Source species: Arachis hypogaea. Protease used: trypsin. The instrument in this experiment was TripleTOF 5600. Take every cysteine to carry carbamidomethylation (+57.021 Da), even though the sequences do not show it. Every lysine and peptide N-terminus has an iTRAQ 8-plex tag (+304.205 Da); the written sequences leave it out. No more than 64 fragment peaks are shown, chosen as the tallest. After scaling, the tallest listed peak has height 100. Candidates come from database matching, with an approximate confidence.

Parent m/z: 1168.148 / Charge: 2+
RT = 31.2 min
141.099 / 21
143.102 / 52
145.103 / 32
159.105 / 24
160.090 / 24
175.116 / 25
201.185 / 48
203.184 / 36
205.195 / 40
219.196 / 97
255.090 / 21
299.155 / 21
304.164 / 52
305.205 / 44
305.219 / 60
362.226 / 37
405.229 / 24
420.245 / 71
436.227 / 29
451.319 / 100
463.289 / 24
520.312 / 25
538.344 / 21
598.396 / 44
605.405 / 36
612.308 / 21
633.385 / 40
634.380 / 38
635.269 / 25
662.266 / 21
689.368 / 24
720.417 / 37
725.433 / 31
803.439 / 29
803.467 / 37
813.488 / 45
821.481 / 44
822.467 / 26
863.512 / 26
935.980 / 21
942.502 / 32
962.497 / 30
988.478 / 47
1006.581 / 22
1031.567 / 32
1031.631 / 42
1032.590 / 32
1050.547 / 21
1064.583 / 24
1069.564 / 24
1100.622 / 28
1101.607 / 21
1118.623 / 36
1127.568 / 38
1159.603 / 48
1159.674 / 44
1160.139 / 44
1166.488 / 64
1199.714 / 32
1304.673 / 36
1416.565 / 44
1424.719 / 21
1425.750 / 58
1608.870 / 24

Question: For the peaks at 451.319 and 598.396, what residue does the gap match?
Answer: Difference 147.077, in line with phenylalanine (F) (residue mass 147.068).

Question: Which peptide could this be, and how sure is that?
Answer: GTGLSTPLSVSSMSQFK
How sure: firm
Lower-ranked matches: none in contention

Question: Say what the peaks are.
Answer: 451.32 is y1 | 598.40 is y2 | 813.49 is y4 | 1031.57 is y6 | 463.29 is b2 | 520.31 is b3 | 633.39 is b4 | 720.42 is b5 | 821.48 is b6 | 1031.63 is b8 | 803.47 is b6-H2O | 1100.62 is b9-H2O | 1199.71 is b10-H2O | 605.41 is a4 | 305.22 is whole tag

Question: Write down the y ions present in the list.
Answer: y1, y2, y4 and y6.

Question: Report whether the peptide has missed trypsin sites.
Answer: The peptide contains none.

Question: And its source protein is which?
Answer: AB hydrolase-1 domain-containing protein (Ahy_B04g072242, A0A444ZMU5), residues 4 to 20.

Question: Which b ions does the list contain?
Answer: b2, b3, b4, b5, b6 and b8.